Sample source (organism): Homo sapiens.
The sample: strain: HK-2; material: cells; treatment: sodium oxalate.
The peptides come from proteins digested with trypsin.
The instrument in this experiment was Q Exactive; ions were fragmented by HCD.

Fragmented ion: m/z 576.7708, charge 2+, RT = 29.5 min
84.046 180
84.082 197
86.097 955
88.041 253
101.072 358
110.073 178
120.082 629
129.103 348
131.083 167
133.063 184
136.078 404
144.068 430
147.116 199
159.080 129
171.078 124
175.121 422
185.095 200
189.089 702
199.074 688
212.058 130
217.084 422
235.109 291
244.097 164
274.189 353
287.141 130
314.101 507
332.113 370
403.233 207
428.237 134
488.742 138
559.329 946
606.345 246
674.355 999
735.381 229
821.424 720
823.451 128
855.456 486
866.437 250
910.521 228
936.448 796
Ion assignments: 175.12 (y1), 274.19 (y2), 403.23 (y3), 559.33 (y5), 674.36 (y6), 821.42 (y7), 936.45 (y8), 217.08 (b2), 332.11 (b3), 199.07 (b2-H2O), 314.10 (b3-H2O), 88.04 (a1), 189.09 (a2), 84.05 (imm E-H2O), 120.08 (imm F)
Peptide matches:
  DTDFDGVEVR (confidence 99%)
Modified residues: none
Chemical formula: C48H73N13O20
Bonds covered: 7 of 9
Source protein: Neutral cholesterol ester hydrolase 1 (NCEH1, Q6PIU2)
Species: Homo sapiens
Cleavage: one end was not made by the enzyme
Residues whose order the peaks leave open: D1-T2, G6-V7